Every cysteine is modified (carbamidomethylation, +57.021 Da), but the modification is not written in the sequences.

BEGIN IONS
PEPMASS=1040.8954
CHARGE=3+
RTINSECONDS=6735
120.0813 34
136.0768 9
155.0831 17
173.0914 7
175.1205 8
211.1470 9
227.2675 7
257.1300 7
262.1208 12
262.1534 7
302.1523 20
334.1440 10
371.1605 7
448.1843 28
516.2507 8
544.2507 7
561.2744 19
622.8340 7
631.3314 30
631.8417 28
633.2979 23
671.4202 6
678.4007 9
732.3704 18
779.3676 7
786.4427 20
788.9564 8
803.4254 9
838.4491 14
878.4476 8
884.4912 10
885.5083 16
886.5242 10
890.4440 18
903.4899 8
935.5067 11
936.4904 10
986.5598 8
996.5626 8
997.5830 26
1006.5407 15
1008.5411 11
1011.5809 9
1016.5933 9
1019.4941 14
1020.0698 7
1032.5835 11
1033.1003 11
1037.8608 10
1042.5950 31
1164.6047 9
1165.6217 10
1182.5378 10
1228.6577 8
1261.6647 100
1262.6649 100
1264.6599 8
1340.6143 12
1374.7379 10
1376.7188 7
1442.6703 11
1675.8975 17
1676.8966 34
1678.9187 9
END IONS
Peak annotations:
y1	175.1205
y6	678.4007
y8	935.5067
y9	1006.5407
y11	1164.6047
y12	1261.6647
y12++	631.3314
y13	1374.7379
y16	1675.8975
y16++	838.4491
b3	334.1440
b4	448.1843
b5	561.2744
b8	884.4912
y12-NH3++	622.8340
y18-H2O++	936.4904
b5-NH3	544.2507
internal PGF	302.1523
internal PLITFV	671.4202
imm F	120.0813
imm Y	136.0768
y12 M+1	1262.6649
y16 M+1	1676.8966
Possible peptides: {"DAFNIPLITFVDVPGFLPGTAQEYGGIIR": "90%"}
PTMs: none
Formula: C147H222N34O41
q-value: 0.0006
Observed mass: 3119.664 Da
Termini: one end was not made by the enzyme
Order taken from the database: D1-F3, P6-I8, T9-V13, P14-F16, G19-T20, Q22-E23, Y24-I28

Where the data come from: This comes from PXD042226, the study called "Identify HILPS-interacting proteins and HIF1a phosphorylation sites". The material is from Homo sapiens. Recorded for this sample: material: RNA pull-down eluate; treatment: bait: biotinylated antisense HILPS RNA (control). The enzyme used for digestion was trypsin. Peptides were fragmented with HCD and the spectra were recorded on Q Exactive.